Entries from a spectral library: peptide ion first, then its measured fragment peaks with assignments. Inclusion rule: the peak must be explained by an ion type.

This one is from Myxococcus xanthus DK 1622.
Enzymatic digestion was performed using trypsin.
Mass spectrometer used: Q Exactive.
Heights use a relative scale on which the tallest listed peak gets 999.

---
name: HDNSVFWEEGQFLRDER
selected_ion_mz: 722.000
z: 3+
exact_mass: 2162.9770
mass: [159.092, 175.119, 253.093, 304.162, 349.126, 510.764, 535.220, 553.233, 575.294, 716.318, 732.845, 806.382, 806.879, 855.914, 899.433, 930.917, 956.449, 1013.967]
intensity: [101, 316, 492, 999, 124, 98, 72, 89, 106, 85, 88, 117, 147, 91, 113, 127, 425, 435]
assignment: ["W immonium", "y1", "b2", "y2", "b3-H2O", "y8 2+", "b5-H2O", "b5", "y4", "precursor-NH3 3+", "y11 2+", "y12 2+", "y12 2+ iso1", "y13 2+", "y14 2+", "b15 2+", "y15 2+", "y16 2+"]
ID confidence: 99%

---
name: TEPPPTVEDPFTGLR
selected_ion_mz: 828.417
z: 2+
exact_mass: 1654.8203
mass: [120.081, 167.118, 171.113, 175.119, 195.113, 199.107, 201.123, 203.103, 231.097, 616.318, 639.299, 664.846, 690.394, 713.372, 934.459, 1033.525, 1134.579, 1231.631, 1328.684]
intensity: [129, 68, 64, 195, 110, 52, 61, 83, 153, 189, 83, 999, 429, 977, 118, 54, 57, 283, 121]
assignment: ["F immonium", "int PP-CO", "int GL", "y1", "int PP", "int PT", "int TV", "a2", "b2", "y11 2+", "int PPTVED", "y12 2+", "y6", "y13 2+", "y8", "y9", "y10", "y11", "y12"]
ID confidence: 99%

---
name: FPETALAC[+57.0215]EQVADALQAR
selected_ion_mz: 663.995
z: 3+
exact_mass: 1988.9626
mass: [171.112, 175.119, 227.103, 228.135, 240.098, 246.156, 258.109, 290.081, 374.212, 418.138, 487.299, 546.254, 558.336, 659.339, 673.364, 730.377, 744.400, 843.470, 890.402, 971.528, 1019.447, 1147.505]
intensity: [79, 261, 76, 127, 110, 82, 101, 127, 166, 106, 176, 95, 428, 224, 520, 263, 999, 339, 120, 104, 92, 129]
assignment: ["int VA", "y1", "int PE", "int QV", "int EQ-H2O", "y2", "int EQ", "int C[+57.0215]E", "y3", "int C[+57.0215]EQ", "y4", "b5", "y5", "b6", "y6", "b7", "y7", "y8", "b8", "y9", "b9", "b10"]
ID confidence: 99%

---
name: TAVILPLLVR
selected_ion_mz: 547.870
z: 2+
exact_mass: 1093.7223
mass: [86.097, 145.097, 158.092, 173.092, 175.119, 185.165, 213.159, 272.158, 299.208, 385.244, 597.405, 710.491, 823.569, 922.643]
intensity: [999, 219, 48, 499, 326, 87, 158, 301, 80, 56, 489, 313, 325, 155]
assignment: ["L/I immonium", "a2", "y1-NH3", "b2", "y1", "int VI-CO", "int VI", "b3", "y5 2+", "b4", "y5", "y6", "y7", "y8"]
ID confidence: 99%

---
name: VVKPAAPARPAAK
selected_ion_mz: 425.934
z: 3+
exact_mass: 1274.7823
mass: [129.103, 130.086, 147.113, 171.149, 199.143, 240.134, 317.191, 355.718, 359.889, 391.237, 475.283, 539.331, 710.431, 781.470, 852.505, 949.556]
intensity: [999, 98, 120, 304, 50, 199, 39, 68, 58, 71, 458, 88, 284, 122, 113, 91]
assignment: ["y1-H2O", "y1-NH3", "y1", "a2", "b2", "int PAA", "y10 3+", "y7 2+", "y11 3+", "y8 2+", "y10 2+", "y11 2+", "y7", "y8", "y9", "y10"]
ID confidence: 99%